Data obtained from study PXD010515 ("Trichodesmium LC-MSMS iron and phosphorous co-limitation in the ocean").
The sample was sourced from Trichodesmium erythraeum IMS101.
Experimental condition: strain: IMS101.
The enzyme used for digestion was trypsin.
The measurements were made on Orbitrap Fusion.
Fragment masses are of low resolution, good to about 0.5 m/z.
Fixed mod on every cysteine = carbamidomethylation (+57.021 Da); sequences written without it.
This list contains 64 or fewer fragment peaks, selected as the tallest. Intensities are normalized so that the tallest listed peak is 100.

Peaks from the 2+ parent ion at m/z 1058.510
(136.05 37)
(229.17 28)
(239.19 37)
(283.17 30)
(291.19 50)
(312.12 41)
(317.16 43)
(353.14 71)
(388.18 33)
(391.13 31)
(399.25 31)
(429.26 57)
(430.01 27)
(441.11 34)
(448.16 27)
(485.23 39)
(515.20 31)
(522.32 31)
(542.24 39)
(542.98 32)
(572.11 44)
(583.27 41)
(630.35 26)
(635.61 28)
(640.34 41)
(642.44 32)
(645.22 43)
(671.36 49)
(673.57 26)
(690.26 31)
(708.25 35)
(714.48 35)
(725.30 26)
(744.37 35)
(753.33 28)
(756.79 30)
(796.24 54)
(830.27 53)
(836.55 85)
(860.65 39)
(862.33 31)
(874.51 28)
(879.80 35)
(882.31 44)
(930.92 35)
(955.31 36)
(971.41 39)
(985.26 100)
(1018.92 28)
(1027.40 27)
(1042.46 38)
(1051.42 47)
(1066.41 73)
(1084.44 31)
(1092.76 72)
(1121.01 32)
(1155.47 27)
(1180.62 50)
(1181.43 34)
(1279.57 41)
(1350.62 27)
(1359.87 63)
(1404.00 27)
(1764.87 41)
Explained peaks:
y10+	1180.62
y11+ +V	1279.57
y11++	640.34
y12+ +A	1350.62
y13++ +V	725.30
b2+ +HT	239.19
b3+ +N	353.14
b10+	1051.42
b18++	971.41
imm(Y)	136.05
y10+ isotope	1181.43
Putative peptide: HTNPCGVAVDETILAAYER, 90%
PTMs: only the fixed ones
Calculated mass: 2115.0055 Da
Share of listed intensity explained: 18%
Protein match: Bifunctional purine biosynthesis protein PurH (purH, Q116T4)
Location: 281-299
Organism: Trichodesmium erythraeum